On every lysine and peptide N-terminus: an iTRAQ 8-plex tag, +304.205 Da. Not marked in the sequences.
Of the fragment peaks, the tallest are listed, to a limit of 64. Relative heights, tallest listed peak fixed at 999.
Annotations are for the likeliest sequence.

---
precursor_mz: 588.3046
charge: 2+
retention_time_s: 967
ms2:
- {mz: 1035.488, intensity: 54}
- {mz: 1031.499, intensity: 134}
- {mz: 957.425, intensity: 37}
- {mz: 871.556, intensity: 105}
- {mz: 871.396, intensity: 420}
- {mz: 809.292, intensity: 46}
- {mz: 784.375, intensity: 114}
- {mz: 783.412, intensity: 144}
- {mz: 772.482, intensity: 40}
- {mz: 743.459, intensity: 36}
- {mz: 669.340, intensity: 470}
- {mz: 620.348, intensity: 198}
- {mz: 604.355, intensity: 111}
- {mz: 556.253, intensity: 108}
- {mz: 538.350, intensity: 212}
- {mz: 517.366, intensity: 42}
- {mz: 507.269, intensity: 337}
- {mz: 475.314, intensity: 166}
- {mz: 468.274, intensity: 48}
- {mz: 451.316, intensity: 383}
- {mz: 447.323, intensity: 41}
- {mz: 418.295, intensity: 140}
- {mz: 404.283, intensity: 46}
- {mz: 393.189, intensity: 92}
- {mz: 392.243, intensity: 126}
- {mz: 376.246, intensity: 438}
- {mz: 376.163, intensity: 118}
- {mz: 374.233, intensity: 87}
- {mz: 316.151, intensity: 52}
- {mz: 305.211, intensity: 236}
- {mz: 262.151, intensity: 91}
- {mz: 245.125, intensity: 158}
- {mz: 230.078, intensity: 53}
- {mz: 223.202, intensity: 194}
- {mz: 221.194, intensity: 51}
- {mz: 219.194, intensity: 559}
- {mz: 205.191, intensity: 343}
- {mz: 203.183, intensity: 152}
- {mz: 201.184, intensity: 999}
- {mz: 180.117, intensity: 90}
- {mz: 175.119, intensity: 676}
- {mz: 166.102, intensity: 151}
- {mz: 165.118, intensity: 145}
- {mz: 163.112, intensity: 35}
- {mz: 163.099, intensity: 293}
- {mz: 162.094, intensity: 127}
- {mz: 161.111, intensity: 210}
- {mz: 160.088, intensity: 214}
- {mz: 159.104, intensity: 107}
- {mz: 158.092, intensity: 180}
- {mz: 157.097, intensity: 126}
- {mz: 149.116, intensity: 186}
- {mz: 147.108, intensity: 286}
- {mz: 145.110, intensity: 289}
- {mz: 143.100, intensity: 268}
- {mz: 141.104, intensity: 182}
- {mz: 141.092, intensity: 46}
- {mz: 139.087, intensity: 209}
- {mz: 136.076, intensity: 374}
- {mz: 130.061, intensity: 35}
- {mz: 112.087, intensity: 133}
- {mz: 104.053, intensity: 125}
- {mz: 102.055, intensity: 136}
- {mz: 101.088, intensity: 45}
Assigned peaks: y1 +R = 175.119 | y2 +S = 262.151 | y3 +M = 393.189 | y4 +Y = 556.253 | y5 +L = 669.340 | y6 +D = 784.375 | b1 +S = 392.243 | b2 +D = 507.269 | b3 +L = 620.348 | b4 +Y = 783.412 | y1-NH3 = 158.092 | y2-NH3 = 245.125 | y3-NH3 = 376.163 | imm M = 104.053 | imm R-NH3 = 112.087 | imm Y = 136.076 | tag ion = 305.211
Best match: SDLYMSR
ID confidence: 99%
Modifications: only the fixed ones | Calculated monoisotopic mass: 1174.5959 Da | Matched intensity: 31% | Backbone bonds with an ion: 6 of 6 | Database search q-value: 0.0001 | From protein: Dmx-like 2 (A0A3Q1G2Q7) | Residues: 1088-1094

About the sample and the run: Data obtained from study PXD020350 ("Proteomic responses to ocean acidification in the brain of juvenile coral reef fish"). The specimen is from Acanthochromis polyacanthus. Conditions of this sample: material: whole brain; time: juvenile, 5 weeks old; extract: protein, tryptic peptides, SCX fractionated; mixed channels: control and elevated CO2 (short-term, long-term, inter-generational) for sensitive and tolerant parental phenotypes. Protease used: trypsin. Note that the instrument was Q Exactive HF.